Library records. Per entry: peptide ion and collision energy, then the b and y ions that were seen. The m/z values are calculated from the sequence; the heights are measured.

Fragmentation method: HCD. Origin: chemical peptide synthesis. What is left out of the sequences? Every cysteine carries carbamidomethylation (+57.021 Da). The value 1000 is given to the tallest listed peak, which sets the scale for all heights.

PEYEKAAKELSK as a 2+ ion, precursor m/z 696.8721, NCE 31
147.113:310 "y1" | 227.103:1000 "b2" | 234.145:560 "y2" | 347.229:250 "y3" | 390.166:260 "b3" |
437.771:60 "y8^2" | 476.271:170 "y4" | 519.209:300 "b4" | 523.761:80 "b9^2" | 580.303:140 "b10^2" |
583.824:660 "y10^2" | 604.366:180 "y5" | 623.819:230 "b11^2" | 647.304:190 "b5" | 648.346:400 "y11^2" |
675.404:240 "y6" | 718.341:150 "b6" | 746.441:580 "y7" | 789.378:130 "b7" | 874.536:460 "y8" |
917.473:60 "b8" | 1003.578:290 "y9" | 1046.515:120 "b9" | 1159.599:240 "b10" | 1166.642:480 "y10" |
1246.631:90 "b11" | 1295.684:130 "y11"

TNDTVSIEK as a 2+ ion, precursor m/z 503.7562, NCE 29
147.113:220 "y1" | 216.098:610 "b2" | 276.155:320 "y2" | 331.125:220 "b3" | 389.239:160 "y3" |
432.173:60 "b4" | 453.232:30 "y8^2" | 476.271:800 "y4" | 575.340:610 "y5" | 676.388:450 "y6" |
791.415:1000 "y7" | 905.457:200 "y8"

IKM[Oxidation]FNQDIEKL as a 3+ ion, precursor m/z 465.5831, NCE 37
132.102:192 "y1" | 195.114:103 "b3^2" | 242.186:295 "b2" | 260.197:1000 "y2" | 325.670:51 "b5^2" |
389.239:474 "y3" | 502.324:218 "y4" | 536.290:179 "b4" | 617.350:218 "y5" | 650.333:64 "b5" |
745.409:26 "y6" | 893.419:103 "b7" | 1006.503:26 "b8"

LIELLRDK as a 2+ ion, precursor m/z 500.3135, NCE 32
147.113:30 "y1" | 227.175:200 "b2" | 262.140:10 "y2" | 322.708:10 "y5^2" | 356.218:70 "b3" |
387.229:60 "y6^2" | 418.241:50 "y3" | 443.771:140 "y7^2" | 531.325:140 "y4" | 644.409:240 "y5" |
773.452:1000 "y6" | 853.514:20 "b7" | 886.536:140 "y7"

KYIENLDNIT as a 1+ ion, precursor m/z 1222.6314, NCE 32
292.166:140 "b2" | 405.250:340 "b3" | 534.292:500 "b4" | 648.335:400 "b5" | 761.419:620 "b6" |
876.446:1000 "b7" | 990.489:890 "b8" | 1103.573:980 "b9"

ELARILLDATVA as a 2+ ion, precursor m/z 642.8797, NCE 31
189.123:600 "y2" | 243.134:80 "b2" | 290.171:53 "y3" | 314.171:27 "b3" | 348.724:27 "b6^2" |
405.266:53 "b7^2" | 462.779:240 "b8^2" | 470.272:53 "b4" | 486.298:53 "y9^2" | 498.298:187 "b9^2" |
521.816:13 "y10^2" | 548.822:213 "b10^2" | 583.356:67 "b5" | 696.440:333 "b6" | 809.524:453 "b7" |
924.551:453 "b8" | 995.588:453 "b9" | 1042.625:40 "y10" | 1096.636:1000 "b10"

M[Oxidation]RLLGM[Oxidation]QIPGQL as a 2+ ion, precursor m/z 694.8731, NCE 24
132.102:40 "y1" | 260.160:20 "y2" | 304.144:40 "b2" | 414.235:120 "y4" | 417.228:50 "b3" |
431.717:70 "b7^2" | 527.319:740 "y5" | 530.312:220 "b4" | 587.333:40 "b5" | 629.326:1000 "b11^2" |
655.377:70 "y6" | 734.369:130 "b6" | 859.434:70 "y8" | 862.427:900 "b7" | 972.518:30 "y9" |
975.511:130 "b8" | 1085.602:10 "y10" | 1257.644:10 "b11"